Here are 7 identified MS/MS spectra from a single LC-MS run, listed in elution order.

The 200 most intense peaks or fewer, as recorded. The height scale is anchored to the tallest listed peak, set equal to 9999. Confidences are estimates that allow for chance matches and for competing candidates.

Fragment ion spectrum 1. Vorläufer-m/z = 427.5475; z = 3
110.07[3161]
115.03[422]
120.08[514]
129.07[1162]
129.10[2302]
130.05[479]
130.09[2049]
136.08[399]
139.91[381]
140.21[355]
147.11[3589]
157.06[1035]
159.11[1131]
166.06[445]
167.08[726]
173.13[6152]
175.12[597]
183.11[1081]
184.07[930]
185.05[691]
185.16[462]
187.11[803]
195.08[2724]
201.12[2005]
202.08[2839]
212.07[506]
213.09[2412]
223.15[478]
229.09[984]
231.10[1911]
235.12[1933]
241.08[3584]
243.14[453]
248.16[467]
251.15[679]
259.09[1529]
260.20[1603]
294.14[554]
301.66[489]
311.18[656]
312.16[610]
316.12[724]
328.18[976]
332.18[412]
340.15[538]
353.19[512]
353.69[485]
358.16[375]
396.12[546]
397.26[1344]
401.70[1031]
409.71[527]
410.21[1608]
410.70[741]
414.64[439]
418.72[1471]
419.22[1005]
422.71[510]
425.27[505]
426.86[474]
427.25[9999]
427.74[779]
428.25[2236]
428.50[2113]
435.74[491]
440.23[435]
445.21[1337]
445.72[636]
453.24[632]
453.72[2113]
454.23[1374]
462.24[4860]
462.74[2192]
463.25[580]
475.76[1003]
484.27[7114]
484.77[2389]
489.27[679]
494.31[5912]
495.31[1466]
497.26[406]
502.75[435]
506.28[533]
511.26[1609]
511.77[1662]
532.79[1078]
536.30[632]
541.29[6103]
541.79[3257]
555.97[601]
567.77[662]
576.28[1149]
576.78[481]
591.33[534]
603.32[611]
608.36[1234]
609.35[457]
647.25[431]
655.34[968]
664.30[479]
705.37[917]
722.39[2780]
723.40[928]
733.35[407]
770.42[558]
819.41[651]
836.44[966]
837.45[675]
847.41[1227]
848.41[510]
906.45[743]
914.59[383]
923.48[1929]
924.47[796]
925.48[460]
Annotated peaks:
m/z 110.07: H immonium
m/z 129.10: y1-H2O
m/z 130.09: y1-NH3
m/z 147.11: y1
m/z 231.10: a2
m/z 241.08: b2-H2O
m/z 259.09: b2
m/z 260.20: y2
m/z 316.12: int(SNN)
m/z 340.15: b3-H2O
m/z 353.19: y6-NH3 2+
m/z 358.16: b3
m/z 397.26: y3
m/z 410.21: y7-NH3 2+
m/z 418.72: y7 2+
m/z 419.22: y7 2+ isotope
m/z 453.24: y8-H2O 2+
m/z 453.72: y8-NH3 2+
m/z 462.24: y8 2+
m/z 462.74: y8 2+ isotope
m/z 494.31: y4
m/z 495.31: y4 isotope
m/z 511.77: y9 2+
m/z 567.77: b10 2+
m/z 591.33: y5-NH3
m/z 608.36: y5
m/z 705.37: y6-NH3
m/z 722.39: y6
m/z 819.41: y7-NH3
m/z 836.44: y7
m/z 837.45: y7 isotope
m/z 906.45: y8-NH3
m/z 923.48: y8
Putative peptide: EEVSNNNPHLK (99%)
Backbone bonds with an ion: 9 of 10 | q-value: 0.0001 | Protein's organism: Rattus norvegicus | Stretches of unproven order: none

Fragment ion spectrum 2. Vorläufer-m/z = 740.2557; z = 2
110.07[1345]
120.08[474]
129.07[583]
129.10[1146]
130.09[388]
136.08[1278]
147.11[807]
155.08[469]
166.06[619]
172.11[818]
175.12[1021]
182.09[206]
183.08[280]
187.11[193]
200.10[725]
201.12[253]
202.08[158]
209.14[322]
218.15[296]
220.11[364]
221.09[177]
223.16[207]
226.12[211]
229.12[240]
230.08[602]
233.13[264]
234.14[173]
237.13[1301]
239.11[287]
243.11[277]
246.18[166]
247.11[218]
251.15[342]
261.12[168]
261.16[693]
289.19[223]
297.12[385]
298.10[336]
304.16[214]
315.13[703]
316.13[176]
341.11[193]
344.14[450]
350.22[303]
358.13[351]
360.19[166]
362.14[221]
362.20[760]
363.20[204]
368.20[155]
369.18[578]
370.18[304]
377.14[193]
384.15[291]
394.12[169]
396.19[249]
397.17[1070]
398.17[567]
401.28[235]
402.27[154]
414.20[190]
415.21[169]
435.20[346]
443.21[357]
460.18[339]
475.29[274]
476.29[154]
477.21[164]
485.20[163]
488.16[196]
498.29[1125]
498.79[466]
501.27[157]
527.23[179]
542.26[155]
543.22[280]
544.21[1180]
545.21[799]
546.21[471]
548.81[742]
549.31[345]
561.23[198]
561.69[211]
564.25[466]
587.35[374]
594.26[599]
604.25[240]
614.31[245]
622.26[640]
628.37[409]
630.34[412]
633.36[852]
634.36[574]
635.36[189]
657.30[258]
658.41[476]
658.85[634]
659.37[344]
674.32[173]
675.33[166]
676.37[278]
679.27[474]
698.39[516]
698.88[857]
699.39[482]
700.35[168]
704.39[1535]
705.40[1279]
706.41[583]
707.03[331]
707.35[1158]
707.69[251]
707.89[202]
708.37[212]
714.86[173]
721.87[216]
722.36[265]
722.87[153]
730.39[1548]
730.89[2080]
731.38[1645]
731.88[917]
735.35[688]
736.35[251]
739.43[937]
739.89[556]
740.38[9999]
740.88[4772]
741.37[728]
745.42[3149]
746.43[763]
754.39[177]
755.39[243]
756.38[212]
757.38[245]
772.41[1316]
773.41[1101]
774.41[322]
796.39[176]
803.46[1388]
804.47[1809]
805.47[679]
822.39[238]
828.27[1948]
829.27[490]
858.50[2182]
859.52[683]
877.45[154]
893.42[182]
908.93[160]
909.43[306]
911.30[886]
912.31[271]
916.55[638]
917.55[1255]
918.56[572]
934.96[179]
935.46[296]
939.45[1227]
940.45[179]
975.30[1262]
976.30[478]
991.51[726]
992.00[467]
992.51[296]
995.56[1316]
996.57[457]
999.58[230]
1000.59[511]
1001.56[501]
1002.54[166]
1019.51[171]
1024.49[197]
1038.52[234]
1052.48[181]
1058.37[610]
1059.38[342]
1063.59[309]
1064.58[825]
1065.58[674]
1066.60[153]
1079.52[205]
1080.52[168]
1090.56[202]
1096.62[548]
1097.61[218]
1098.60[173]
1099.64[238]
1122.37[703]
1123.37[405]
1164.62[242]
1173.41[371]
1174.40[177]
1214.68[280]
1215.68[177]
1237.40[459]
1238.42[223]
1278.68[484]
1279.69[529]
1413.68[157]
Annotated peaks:
m/z 120.08: F immonium
m/z 129.07: b2
m/z 175.12: y1
m/z 243.11: b3
m/z 304.16: y2
m/z 341.11: b4-NH3
m/z 358.13: b4
m/z 435.20: y3
m/z 488.16: y7 2+
m/z 561.69: y8 2+
m/z 564.25: y4
m/z 679.27: y5
m/z 828.27: y6
m/z 829.27: y6 isotope
m/z 911.30: y7-CH4SO
m/z 912.31: y7-CH4SO isotope
m/z 975.30: y7
m/z 976.30: y7 isotope
m/z 1058.37: y8-CH4SO
m/z 1059.38: y8-CH4SO isotope
m/z 1122.37: y8
m/z 1123.37: y8 isotope
m/z 1237.40: y9
Putative peptide: GANDFM[Oxidation]C[Methylthio]DEMER (90%)
Backbone bonds with an ion: 10 of 11 | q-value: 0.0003 | Protein's organism: Rattus norvegicus | Stretches of unproven order: G1-A2
Probable second peptide in the scan: QADVM[Oxidation]IVAGTLTNK/2 at m/z 738.89, with y1 147.11, b2 200.10, y2 261.16, b3 315.13, y3 362.20, b4 414.20, b5 561.23, y6 633.36, b6 674.32, y7 704.39, y8 803.46

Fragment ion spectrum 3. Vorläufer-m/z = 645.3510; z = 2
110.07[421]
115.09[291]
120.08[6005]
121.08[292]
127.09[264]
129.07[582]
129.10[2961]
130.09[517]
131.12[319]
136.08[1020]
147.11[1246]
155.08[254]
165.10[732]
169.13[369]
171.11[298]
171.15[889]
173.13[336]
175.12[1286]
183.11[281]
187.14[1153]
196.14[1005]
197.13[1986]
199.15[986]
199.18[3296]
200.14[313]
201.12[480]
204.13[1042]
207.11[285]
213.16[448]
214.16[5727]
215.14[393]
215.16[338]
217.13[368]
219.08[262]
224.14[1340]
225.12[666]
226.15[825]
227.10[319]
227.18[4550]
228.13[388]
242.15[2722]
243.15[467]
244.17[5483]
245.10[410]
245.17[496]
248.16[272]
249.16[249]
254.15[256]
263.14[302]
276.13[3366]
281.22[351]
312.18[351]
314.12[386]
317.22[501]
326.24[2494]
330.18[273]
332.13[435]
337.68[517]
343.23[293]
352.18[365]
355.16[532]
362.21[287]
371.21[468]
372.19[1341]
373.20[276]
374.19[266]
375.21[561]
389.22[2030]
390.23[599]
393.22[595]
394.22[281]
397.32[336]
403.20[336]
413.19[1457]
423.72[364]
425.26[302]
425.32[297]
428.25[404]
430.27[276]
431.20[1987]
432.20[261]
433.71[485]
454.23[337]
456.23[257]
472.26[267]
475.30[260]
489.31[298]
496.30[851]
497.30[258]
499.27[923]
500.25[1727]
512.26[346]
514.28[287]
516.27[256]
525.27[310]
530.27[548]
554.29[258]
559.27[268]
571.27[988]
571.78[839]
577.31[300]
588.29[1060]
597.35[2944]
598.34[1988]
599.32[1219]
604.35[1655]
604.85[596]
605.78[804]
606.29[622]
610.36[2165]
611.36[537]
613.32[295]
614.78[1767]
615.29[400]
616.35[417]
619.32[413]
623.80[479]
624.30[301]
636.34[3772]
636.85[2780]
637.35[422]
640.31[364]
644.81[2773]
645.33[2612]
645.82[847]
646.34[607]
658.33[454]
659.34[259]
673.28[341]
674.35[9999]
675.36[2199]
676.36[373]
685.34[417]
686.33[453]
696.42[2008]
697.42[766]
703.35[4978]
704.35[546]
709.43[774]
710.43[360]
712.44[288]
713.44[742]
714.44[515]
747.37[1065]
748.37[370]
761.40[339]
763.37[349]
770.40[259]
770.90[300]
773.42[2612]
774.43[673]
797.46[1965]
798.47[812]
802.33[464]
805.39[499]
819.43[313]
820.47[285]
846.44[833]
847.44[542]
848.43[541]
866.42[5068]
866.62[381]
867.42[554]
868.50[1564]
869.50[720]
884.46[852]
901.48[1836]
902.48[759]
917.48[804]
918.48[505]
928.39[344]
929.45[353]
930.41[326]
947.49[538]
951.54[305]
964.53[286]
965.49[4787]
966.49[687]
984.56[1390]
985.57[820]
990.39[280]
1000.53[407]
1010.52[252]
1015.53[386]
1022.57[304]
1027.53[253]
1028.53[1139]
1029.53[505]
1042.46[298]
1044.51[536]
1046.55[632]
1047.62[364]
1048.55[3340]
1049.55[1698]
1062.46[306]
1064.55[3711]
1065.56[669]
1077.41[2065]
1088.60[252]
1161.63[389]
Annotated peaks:
m/z 120.08: F immonium
m/z 121.08: F immonium isotope
m/z 129.10: y1-H2O
m/z 130.09: y1-NH3
m/z 147.11: y1
m/z 214.16: a2
m/z 215.16: a2 isotope
m/z 224.14: b2-H2O
m/z 225.12: b2-NH3
m/z 226.15: y2-H2O
m/z 242.15: b2
m/z 243.15: b2 isotope
m/z 244.17: y2
m/z 245.17: y2 isotope
m/z 314.12: int(PM[Oxidation]S-H2O)
m/z 332.13: int(PM[Oxidation]S)
m/z 337.68: y6 2+
m/z 371.21: b3-H2O
m/z 372.19: b3-NH3
m/z 389.22: b3
m/z 430.27: y4
m/z 431.20: int(VPM[Oxidation]S)
m/z 432.20: int(VPM[Oxidation]S) isotope
m/z 472.26: int(FQVP)
m/z 499.27: b4-H2O
m/z 500.25: b4-NH3
m/z 577.31: y5
m/z 598.34: b5-H2O
m/z 599.32: b5-NH3
m/z 610.36: y6-CH4SO
m/z 611.36: y6-CH4SO isotope
m/z 616.35: b5
m/z 636.34: precursor-H2O 2+
m/z 636.85: precursor-H2O 2+ isotope
m/z 674.35: y6
m/z 675.36: y6 isotope
m/z 676.36: y6 2nd isotope
m/z 773.42: y7
m/z 774.43: y7 isotope
m/z 884.46: y8-NH3
m/z 901.48: y8
m/z 902.48: y8 isotope
m/z 929.45: b8-H2O
m/z 984.56: y9-CH4SO
m/z 985.57: y9-CH4SO isotope
m/z 1028.53: b9-H2O
m/z 1029.53: b9-H2O isotope
m/z 1048.55: y9
m/z 1049.55: y9 isotope
m/z 1161.63: y10
Putative peptide: QLFQVPM[Oxidation]SVPK (99%)
Backbone bonds with an ion: 9 of 10 | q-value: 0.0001 | Protein's organism: Rattus norvegicus | Stretches of unproven order: S8-V9

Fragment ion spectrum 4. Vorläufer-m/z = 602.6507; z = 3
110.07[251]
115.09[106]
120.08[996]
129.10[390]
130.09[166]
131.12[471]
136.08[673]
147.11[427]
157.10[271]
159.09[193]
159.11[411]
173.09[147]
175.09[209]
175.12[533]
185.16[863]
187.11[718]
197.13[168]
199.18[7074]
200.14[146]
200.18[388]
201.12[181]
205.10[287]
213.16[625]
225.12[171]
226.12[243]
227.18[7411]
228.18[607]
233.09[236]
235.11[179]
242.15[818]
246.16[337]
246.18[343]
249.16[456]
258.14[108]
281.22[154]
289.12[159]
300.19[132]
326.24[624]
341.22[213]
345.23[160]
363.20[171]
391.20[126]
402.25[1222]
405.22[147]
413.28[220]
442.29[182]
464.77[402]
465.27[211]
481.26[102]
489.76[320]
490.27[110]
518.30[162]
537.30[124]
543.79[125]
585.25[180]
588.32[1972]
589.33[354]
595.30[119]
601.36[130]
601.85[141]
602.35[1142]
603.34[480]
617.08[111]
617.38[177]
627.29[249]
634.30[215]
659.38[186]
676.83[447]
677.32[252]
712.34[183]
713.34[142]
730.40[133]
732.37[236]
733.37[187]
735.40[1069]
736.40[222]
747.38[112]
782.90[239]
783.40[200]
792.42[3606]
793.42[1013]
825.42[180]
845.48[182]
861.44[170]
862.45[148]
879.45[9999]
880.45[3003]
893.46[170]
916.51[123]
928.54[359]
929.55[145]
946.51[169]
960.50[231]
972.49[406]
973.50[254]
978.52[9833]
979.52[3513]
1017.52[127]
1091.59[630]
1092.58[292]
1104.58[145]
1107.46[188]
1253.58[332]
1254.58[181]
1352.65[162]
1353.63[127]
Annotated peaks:
m/z 110.07: H immonium
m/z 120.08: F immonium
m/z 129.10: y1-H2O
m/z 130.09: y1-NH3
m/z 147.11: y1
m/z 225.12: b2-NH3
m/z 242.15: b2
m/z 246.18: y2
m/z 341.22: b3
m/z 490.27: y4-H2O
m/z 543.79: y10-H2O 2+
m/z 595.30: y5
m/z 627.29: y11 2+
m/z 676.83: y12 2+
m/z 677.32: y12 2+ isotope
m/z 732.37: y6
m/z 733.37: y6 isotope
m/z 782.90: y14 2+
m/z 783.40: y14 2+ isotope
m/z 946.51: y8
m/z 1017.52: y9
m/z 1104.58: y10
m/z 1253.58: y11
m/z 1254.58: y11 isotope
m/z 1352.65: y12
Putative peptide: LQVIVC[Methylthio]SATLHSFDVK (90%)
Backbone bonds with an ion: 11 of 15 | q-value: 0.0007 | Protein's organism: Rattus norvegicus | Stretches of unproven order: L1-Q2, T9-L10, S12-D14
Probable second peptide in the scan: LLVSGFWGVAR/2 at m/z 602.85, with y1 175.12, b2 227.18, y2 246.16, b3 326.24, y3 345.23, y4 402.25, b4 413.28, y5 588.32, y6 735.40, y7 792.42, y8 879.45, y9 978.52

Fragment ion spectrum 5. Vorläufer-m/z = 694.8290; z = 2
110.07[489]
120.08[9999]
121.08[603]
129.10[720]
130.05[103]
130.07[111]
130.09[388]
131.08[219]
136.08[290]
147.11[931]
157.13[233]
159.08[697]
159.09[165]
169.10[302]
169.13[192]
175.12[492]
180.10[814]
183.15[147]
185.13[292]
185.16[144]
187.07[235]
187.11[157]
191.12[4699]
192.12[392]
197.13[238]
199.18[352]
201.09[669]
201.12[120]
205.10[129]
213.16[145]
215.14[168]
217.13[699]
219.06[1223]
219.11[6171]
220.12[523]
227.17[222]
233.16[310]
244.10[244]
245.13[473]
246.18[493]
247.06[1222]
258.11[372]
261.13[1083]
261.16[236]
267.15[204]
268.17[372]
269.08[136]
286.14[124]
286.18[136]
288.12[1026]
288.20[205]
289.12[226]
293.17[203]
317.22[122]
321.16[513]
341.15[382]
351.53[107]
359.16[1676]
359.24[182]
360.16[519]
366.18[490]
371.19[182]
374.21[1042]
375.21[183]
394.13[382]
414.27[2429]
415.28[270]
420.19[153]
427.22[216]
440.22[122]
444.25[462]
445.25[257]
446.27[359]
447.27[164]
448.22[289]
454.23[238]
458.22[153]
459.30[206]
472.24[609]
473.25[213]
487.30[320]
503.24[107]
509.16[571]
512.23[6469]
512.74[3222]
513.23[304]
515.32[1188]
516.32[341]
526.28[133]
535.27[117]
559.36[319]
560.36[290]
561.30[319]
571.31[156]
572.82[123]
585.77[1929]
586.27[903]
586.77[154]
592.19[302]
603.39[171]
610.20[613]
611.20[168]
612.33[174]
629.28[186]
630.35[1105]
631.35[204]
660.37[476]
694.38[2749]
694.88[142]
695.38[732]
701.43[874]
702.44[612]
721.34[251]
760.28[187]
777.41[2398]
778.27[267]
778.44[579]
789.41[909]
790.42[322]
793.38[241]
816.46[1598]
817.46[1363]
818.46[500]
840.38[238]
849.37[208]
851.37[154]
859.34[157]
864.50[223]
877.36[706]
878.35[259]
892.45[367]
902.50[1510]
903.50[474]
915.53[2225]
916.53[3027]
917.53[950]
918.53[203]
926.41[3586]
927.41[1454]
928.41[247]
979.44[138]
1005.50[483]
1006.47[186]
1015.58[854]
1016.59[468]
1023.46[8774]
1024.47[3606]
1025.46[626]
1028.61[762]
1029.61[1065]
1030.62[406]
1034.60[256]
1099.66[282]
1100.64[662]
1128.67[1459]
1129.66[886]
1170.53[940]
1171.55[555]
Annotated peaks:
m/z 120.08: F immonium
m/z 121.08: F immonium isotope
m/z 129.10: y1-H2O
m/z 130.09: y1-NH3
m/z 147.11: y1
m/z 169.10: int(PA)
m/z 191.12: a2
m/z 192.12: a2 isotope
m/z 217.13: int(FP-CO)
m/z 219.06: int(PC[Methylthio]-CO)
m/z 219.11: b2
m/z 220.12: b2 isotope
m/z 245.13: int(FP)
m/z 246.18: y2
m/z 247.06: int(PC[Methylthio])
m/z 268.17: int(PAV)
m/z 317.22: y3
m/z 366.18: b3
m/z 394.13: int(FPC[Methylthio])
m/z 414.27: y4
m/z 415.28: y4 isotope
m/z 509.16: int(PC[Methylthio]FD)
m/z 512.23: y9 2+
m/z 512.74: y9 2+ isotope
m/z 513.23: y9 2+ 2nd isotope
m/z 515.32: y5
m/z 516.32: y5 isotope
m/z 585.77: y10 2+
m/z 586.27: y10 2+ isotope
m/z 586.77: y10 2+ 2nd isotope
m/z 610.20: int(PC[Methylthio]FDT)
m/z 611.20: int(PC[Methylthio]FDT) isotope
m/z 630.35: y6
m/z 631.35: y6 isotope
m/z 777.41: y7
m/z 926.41: y8
m/z 927.41: y8 isotope
m/z 928.41: y8 2nd isotope
m/z 1023.46: y9
m/z 1024.47: y9 isotope
m/z 1025.46: y9 2nd isotope
m/z 1170.53: y10
m/z 1171.55: y10 isotope
Putative peptide: AFFPC[Methylthio]FDTPAVK (99%)
Backbone bonds with an ion: 10 of 11 | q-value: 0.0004 | Protein's organism: Rattus norvegicus | Stretches of unproven order: A1-F2
Probable second peptide in the scan: TGEAIVDAALSALR/2 at m/z 693.89, with b2 159.08, y1 175.12, b3 288.12, y2 288.20, b4 359.16, y3 359.24, y4 446.27, b5 472.24, y5 559.36, b6 571.31, y7 701.43, y8 816.46, y9 915.53, y10 1028.61

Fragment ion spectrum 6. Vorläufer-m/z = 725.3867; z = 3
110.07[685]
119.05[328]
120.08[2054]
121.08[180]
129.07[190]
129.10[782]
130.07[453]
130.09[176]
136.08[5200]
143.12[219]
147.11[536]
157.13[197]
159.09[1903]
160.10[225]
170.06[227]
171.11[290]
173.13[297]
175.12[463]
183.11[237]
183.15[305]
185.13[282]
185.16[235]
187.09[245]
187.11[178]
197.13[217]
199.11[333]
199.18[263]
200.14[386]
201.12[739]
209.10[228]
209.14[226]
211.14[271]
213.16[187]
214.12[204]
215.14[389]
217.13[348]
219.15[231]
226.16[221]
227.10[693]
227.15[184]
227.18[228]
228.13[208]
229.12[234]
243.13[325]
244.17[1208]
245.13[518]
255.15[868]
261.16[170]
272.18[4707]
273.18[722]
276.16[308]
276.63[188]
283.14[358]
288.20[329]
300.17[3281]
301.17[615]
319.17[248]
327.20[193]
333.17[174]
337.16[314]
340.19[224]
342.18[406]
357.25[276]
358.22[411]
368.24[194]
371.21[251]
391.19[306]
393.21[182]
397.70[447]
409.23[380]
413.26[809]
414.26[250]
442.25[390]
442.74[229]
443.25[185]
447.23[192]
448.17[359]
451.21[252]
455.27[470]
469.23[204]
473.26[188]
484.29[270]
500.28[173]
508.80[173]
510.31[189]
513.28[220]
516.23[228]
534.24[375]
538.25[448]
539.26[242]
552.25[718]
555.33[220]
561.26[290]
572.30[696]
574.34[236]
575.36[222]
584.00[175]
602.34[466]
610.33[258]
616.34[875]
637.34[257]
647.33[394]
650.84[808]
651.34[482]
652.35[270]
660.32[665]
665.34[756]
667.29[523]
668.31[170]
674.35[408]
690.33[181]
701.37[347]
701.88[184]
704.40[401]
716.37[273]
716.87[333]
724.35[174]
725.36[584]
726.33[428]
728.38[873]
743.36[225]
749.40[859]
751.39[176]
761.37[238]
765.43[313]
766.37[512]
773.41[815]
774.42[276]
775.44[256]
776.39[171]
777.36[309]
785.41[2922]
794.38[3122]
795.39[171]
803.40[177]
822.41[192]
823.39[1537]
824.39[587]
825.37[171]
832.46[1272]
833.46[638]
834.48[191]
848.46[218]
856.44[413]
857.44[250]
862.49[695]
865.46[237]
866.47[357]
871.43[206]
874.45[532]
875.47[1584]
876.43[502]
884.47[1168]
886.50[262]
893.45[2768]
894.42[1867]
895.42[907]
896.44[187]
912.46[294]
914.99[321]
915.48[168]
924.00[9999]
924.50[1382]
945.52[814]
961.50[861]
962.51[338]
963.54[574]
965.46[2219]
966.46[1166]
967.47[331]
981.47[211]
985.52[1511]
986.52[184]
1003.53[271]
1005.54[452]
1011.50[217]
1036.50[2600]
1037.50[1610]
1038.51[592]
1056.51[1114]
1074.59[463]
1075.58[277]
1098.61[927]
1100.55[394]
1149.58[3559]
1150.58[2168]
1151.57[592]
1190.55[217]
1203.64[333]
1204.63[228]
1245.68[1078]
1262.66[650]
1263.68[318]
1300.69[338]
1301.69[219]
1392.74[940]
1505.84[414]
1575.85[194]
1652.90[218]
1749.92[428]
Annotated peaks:
m/z 120.08: F immonium
m/z 121.08: F immonium isotope
m/z 129.10: y1-H2O
m/z 130.09: y1-NH3
m/z 143.12: a2
m/z 147.11: y1
m/z 171.11: b2
m/z 226.16: y2-H2O
m/z 244.17: y2
m/z 357.25: y3
m/z 448.17: b4
m/z 561.26: b5
m/z 575.36: y5
m/z 650.84: y12 2+
m/z 651.34: y12 2+ isotope
m/z 660.32: b6
m/z 701.37: y13 2+
m/z 704.40: y6
m/z 749.40: y14-NH3 2+
m/z 773.41: b7
m/z 774.42: b7 isotope
m/z 775.44: y7
m/z 832.46: y8
m/z 833.46: y8 isotope
m/z 856.44: b8-H2O
m/z 857.44: b8-H2O isotope
m/z 874.45: b8
m/z 961.50: y9
m/z 962.51: y9 isotope
m/z 1074.59: y10
m/z 1075.58: y10 isotope
m/z 1100.55: b10
m/z 1203.64: y11
m/z 1204.63: y11 isotope
m/z 1300.69: y12
m/z 1301.69: y12 isotope
Putative peptide: LGC[Methylthio]QIVLTPELEGAEFALPK (90%)
Backbone bonds with an ion: 16 of 19 | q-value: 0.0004 | Stretches of unproven order: L1-G2, C3-Q4, F16-A17
Probable second peptide in the scan: WLLAAAGVEFDEK/2 at m/z 724.88, with y2 276.16, b2 300.17, y3 391.19, b3 413.26, b4 484.29, y4 538.25, y5 667.29, y7 823.39, y8 894.42, y9 965.46, y10 1036.50, y11 1149.58, y12 1262.66

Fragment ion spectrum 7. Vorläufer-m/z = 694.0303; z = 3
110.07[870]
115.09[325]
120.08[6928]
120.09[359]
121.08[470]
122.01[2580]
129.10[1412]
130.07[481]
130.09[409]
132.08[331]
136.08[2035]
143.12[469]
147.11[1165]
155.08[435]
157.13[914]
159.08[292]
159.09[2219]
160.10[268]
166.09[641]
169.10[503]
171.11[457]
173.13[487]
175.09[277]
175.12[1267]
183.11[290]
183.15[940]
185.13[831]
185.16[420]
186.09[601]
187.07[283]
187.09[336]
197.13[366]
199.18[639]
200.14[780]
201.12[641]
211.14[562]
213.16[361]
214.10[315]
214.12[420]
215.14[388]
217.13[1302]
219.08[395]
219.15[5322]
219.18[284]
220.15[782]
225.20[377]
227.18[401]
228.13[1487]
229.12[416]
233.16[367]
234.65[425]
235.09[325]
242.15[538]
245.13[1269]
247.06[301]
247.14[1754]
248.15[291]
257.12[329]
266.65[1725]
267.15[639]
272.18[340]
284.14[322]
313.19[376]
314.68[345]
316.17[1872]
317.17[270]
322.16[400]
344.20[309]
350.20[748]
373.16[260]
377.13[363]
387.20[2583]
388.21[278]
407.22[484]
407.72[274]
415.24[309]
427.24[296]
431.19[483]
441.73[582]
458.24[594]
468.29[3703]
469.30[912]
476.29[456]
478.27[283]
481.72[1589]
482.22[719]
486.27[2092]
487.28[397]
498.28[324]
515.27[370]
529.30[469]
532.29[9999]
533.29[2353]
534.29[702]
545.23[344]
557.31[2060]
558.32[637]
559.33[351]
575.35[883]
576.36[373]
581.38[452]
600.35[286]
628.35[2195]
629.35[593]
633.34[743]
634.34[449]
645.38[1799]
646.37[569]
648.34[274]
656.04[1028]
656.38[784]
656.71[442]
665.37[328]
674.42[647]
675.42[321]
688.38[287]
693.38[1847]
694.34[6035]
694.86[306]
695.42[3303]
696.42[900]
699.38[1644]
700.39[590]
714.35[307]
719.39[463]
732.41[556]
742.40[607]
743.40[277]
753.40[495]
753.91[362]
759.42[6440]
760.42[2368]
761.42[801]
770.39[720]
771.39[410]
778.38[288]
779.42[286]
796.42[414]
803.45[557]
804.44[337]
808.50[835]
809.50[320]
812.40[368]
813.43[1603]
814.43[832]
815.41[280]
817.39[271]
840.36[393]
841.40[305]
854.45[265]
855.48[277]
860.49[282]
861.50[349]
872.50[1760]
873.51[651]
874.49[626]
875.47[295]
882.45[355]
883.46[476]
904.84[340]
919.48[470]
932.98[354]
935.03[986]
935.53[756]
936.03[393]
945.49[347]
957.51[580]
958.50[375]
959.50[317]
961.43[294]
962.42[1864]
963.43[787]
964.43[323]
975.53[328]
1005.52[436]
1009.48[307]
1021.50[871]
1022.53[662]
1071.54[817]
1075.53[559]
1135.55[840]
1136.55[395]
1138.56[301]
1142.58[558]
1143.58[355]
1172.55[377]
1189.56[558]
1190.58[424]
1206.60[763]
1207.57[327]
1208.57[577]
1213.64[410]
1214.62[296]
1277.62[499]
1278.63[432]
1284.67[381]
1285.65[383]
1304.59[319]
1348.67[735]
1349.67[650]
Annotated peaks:
m/z 120.08: F immonium
m/z 121.08: F immonium isotope
m/z 143.12: int(AV-CO)
m/z 171.11: int(AV)
m/z 175.12: y1
m/z 183.15: int(IP-CO)
m/z 186.09: int(AN)
m/z 197.13: int(VP)
m/z 200.14: int(IN-CO)
m/z 211.14: int(IP)
m/z 214.12: int(AAA)
m/z 217.13: int(PF-CO)
m/z 219.15: a2
m/z 220.15: a2 isotope
m/z 228.13: int(IN)
m/z 234.65: y4-CH4SO 2+
m/z 242.15: int(AAV)
m/z 245.13: int(PF)
m/z 247.14: b2
m/z 248.15: b2 isotope
m/z 257.12: int(AAN)
m/z 266.65: y4 2+
m/z 267.15: y4 2+ isotope
m/z 313.19: int(AAVA)
m/z 314.68: y5-NH3 2+
m/z 316.17: int(PFA)
m/z 317.17: int(PFA) isotope
m/z 322.16: y2
m/z 344.20: b3
m/z 377.13: int(NC[Methylthio]I)
m/z 387.20: int(PFAA)
m/z 388.21: int(PFAA) isotope
m/z 415.24: int(VPFA)
m/z 468.29: y4-CH4SO
m/z 469.30: y4-CH4SO isotope
m/z 486.27: int(PFAAV)
m/z 487.28: int(PFAAV) isotope
m/z 515.27: y4-NH3
m/z 532.29: y4
m/z 533.29: y4 isotope
m/z 534.29: y4 2nd isotope
m/z 557.31: int(PFAAVA)
m/z 558.32: int(PFAAVA) isotope
m/z 581.38: y5-CH4SO
m/z 628.35: y5-NH3
m/z 629.35: y5-NH3 isotope
m/z 633.34: b6
m/z 645.38: y5
m/z 646.37: y5 isotope
m/z 695.42: y6-CH4SO
m/z 696.42: y6-CH4SO isotope
m/z 732.41: b7
m/z 742.40: y6-NH3
m/z 743.40: y6-NH3 isotope
m/z 759.42: y6
m/z 760.42: y6 isotope
m/z 803.45: b8
m/z 808.50: y7-CH4SO
m/z 809.50: y7-CH4SO isotope
m/z 855.48: y7-NH3
m/z 872.50: y7
m/z 873.51: y7 isotope
m/z 874.49: b9
m/z 957.51: y8-CH4SO
m/z 958.50: y18-NH3 2+
m/z 1021.50: y8
m/z 1071.54: y9-CH4SO
m/z 1135.55: y9
m/z 1136.55: y9 isotope
m/z 1142.58: y10-CH4SO
m/z 1143.58: y10-CH4SO isotope
m/z 1189.56: y10-NH3
m/z 1206.60: y10
m/z 1208.57: b12
m/z 1277.62: y11
m/z 1278.63: y11 isotope
m/z 1284.67: y12-CH4SO
m/z 1348.67: y12
m/z 1349.67: y12 isotope
Putative peptide: FVPFAAVAAANC[Methylthio]INIPLM[Oxidation]R (90%)
Backbone bonds with an ion: 14 of 18 | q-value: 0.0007 | Stretches of unproven order: F1-V2, F4-A6, P16-L17

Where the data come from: The sample was prepared from Rattus norvegicus. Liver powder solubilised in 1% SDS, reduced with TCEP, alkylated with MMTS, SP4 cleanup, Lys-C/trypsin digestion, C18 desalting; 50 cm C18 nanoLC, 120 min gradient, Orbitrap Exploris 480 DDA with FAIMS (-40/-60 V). The proteins underwent trypsin digestion. Tandem mass spectra were obtained on Orbitrap Exploris 480 by means of HCD fragmentation.